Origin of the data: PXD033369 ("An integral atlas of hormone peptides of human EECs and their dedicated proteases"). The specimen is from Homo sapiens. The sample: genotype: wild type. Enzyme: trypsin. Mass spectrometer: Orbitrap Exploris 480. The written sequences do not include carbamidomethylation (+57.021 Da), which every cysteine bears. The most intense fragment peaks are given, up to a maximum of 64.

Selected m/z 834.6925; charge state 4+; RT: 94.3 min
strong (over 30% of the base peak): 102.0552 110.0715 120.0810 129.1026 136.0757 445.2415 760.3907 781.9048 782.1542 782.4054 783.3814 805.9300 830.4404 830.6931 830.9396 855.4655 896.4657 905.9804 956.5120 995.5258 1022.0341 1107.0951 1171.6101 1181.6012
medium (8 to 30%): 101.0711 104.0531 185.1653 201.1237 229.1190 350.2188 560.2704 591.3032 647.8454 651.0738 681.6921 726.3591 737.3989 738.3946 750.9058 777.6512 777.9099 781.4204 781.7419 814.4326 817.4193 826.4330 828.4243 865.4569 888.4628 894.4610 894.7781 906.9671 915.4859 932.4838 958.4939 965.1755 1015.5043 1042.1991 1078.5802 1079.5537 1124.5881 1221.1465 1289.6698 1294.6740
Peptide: none found